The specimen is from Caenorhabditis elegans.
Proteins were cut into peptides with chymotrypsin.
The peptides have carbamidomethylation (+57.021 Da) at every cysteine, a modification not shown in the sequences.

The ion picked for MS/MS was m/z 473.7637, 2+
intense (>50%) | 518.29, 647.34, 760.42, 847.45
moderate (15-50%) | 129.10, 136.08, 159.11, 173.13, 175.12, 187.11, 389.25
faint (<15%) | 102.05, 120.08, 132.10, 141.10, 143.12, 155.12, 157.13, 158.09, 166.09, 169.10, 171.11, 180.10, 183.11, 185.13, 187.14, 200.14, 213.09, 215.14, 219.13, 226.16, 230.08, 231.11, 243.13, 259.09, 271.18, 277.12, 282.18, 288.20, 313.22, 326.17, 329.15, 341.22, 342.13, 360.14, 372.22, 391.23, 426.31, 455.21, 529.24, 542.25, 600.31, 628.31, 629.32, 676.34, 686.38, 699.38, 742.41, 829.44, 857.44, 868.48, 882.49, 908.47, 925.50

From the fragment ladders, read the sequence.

The neutral mass is 945.513 Da for the 2+ precursor at m/z 473.7637.

y-ion ladder, read starting at the C-terminus, from H2O plus a proton (19.018):
y1 175.12: +156.10 = R
y2 288.20: +113.08 = L/I
y3 389.25: +101.05 = T
y4 518.29: +129.04 = E
y5 647.34: +129.05 = E
y6 760.42: +113.08 = L/I
y7 847.45: +87.03 = S
Last y ion to MH+: 99.07 = V

Result: VSLEETIR, 945.513 Da (calculated). The masses do not tell L from I, so that choice is not read from the ladders.

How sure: almost certain, 99%
Fragment matches: 847.45 y7; 647.34 y5; 760.42 y6; 518.29 y4; 159.11 a2; 389.25 y3; 175.12 y1; 187.11 b2; 215.14 int TI; 629.32 y5-H2O; 829.44 y7-H2O; 243.13 int LE; 271.18 y2-NH3; 282.18 b3-H2O; 288.20 y2; 372.22 y3-NH3; 169.10 b2-H2O; 342.13 int EET-H2O; 187.14 int TI-CO; 360.14 int EET; 102.05 Imm-E; 158.09 y1-NH3; 259.09 int EE; 742.41 y6-H2O